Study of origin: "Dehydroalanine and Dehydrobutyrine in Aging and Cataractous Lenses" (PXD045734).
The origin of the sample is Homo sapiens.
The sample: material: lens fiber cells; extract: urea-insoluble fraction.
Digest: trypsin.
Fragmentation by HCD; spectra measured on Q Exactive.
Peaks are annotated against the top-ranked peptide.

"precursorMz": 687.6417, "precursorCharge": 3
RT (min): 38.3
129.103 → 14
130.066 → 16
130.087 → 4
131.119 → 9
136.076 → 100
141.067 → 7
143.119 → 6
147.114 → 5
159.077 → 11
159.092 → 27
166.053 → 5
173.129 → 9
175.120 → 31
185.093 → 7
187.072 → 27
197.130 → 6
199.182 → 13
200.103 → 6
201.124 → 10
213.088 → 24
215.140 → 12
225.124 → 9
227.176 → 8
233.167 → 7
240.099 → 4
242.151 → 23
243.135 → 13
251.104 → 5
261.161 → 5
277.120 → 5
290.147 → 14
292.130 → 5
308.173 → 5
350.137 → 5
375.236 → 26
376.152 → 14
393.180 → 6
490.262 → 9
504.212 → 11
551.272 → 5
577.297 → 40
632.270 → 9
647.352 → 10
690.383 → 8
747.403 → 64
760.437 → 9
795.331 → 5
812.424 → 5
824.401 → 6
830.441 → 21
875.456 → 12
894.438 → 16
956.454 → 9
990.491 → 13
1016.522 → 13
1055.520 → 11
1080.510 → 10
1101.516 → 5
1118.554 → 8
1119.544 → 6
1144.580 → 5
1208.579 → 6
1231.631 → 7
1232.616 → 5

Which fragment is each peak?
175.120 -> y1 +R, 375.236 -> y3 +SI, 490.262 -> y4 +D, 577.297 -> y5 +S, 690.383 -> y6 +L, 747.403 -> y7 +G, 894.438 -> y8 +M[Oxidation], 1080.510 -> y9 +W, 1208.579 -> y10 +Q, 187.072 -> b2 +GE, 350.137 -> b3 +Y, 830.441 -> y8-CH4SO, 1016.522 -> y9-CH4SO, 1144.580 -> y10-CH4SO, 159.077 -> a2, 173.129 -> int. LS-CO, 185.093 -> int. PD-CO, 201.124 -> int. LS, 213.088 -> int. PD, 292.130 -> int. YQ, 376.152 -> int. YPD, 504.212 -> int. PDYQ, 632.270 -> int. PDYQQ, 136.076 -> imm Y, 159.092 -> imm W

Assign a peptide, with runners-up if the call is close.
{"GEYPDYQQWM[Oxidation]GLSDSIR": "confident"}

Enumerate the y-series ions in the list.
y1, y3, y4, y5, y6, y7, y8, y9 and y10.

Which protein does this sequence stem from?
Gamma-crystallin B (CRYGB, P07316), residues 61 to 77; it is shared, with other genes numbering 1.

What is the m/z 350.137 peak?
m/z 350.137 is b3: the first 3 residues (GEY), charge 1+.

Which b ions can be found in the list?
b2 and b3.